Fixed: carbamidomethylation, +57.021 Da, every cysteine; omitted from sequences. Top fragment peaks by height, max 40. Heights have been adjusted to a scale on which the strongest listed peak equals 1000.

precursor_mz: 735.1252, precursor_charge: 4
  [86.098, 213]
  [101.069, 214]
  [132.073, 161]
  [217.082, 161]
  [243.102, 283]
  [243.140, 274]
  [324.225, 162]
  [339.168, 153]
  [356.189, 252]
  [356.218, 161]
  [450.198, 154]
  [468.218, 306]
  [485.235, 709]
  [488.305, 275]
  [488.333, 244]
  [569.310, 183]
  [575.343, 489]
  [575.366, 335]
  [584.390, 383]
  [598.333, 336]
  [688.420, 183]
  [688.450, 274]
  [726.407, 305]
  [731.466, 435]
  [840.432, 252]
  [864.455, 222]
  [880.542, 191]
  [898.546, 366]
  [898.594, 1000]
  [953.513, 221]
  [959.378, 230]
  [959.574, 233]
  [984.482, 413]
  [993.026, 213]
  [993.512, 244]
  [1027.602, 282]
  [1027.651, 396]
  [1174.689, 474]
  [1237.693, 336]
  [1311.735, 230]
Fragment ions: 575.343 y5, 1027.602 y9, 1174.689 y10 +F, 1311.735 y11 +H, 864.455 y14^2+ +DWD, 356.189 b3 +NQL, 485.235 b4 +E, 840.432 b7 +IQN, 953.513 b8 +L, 984.482 y16-NH3^2+, 339.168 b3-NH3, 468.218 b4-NH3, 324.225 int. PLL, 356.218 int. LEI, 86.098 imm(L/I)
Proposed peptide: NQLEIQNLQEDWDHFEPLLSSLLR - 0.90
PTMs: none | Monoisotopic mass: 2936.4668 Da | Precursor error: +1.7 ppm | Bonds covered: 9 of 23 | Protein: Pyruvate dehydrogenase phosphatase regulatory subunit, mitochondrial (PDPR, Q8NCN5) | Location: 318-341 | Precursor neutral mass: 2936.472 Da | Order not shown by the fragments: N1-L3, I5-N7, Q9-E10, D11-D13, E16-L19, S20-R24

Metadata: The analysed material came from Homo sapiens. Shotgun proteome profiling of a human induced pluripotent stem cell line using a long monolithic silica C18 column without prefractionation. Replicate injections were measured to build a protein database; no experimental comparison is designed. Sample details: material: induced pluripotent stem cells; strain: 32R1-P32. The digestion used trypsin. MS used: TripleTOF 5600.